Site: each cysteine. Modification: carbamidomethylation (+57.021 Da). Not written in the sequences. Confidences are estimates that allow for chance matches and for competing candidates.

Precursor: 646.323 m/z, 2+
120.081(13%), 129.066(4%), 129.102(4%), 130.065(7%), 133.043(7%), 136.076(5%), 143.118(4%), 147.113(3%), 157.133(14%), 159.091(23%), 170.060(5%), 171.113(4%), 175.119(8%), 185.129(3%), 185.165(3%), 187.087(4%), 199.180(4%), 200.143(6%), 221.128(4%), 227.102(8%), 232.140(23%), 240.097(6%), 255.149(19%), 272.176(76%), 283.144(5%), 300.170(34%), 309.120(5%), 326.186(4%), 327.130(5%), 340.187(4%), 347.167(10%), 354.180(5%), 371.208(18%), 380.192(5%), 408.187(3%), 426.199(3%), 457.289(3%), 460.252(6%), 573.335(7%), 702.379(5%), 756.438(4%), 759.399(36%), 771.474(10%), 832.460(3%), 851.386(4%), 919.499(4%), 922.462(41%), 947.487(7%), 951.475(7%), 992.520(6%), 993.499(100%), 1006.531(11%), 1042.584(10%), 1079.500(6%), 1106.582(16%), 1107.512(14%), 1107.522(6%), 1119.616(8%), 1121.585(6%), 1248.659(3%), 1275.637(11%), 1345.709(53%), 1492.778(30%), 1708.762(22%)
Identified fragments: 147.11 y1 | 832.46 y7 | 947.49 y8 | 1107.52 y9 | 185.13 b2 | 129.10 y1-H2O | 157.13 a2 | 133.04 imm. C(cam)
Peptide: ALCDDLCLLAK
Confidence: 90%
Modified residues: only the fixed ones
Molecular formula: C54H94N14O18S2
Cleavages seen: 4 of 10
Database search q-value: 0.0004
Observed mass: 1290.631 Da

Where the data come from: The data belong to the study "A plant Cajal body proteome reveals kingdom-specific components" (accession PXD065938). Biological source: Nicotiana benthamiana. Recorded for this sample: material: leaf nuclear fractions and isolated Cajal bodies; extract: fluorescence-activated sorted nuclei and particles, crosslink reversed; method: label-free, Orbitrap Exploris 480, top20 HCD; pooled peak list. The enzyme used for digestion was trypsin. The software merged each recognised isotope cluster into one peak at charge 1.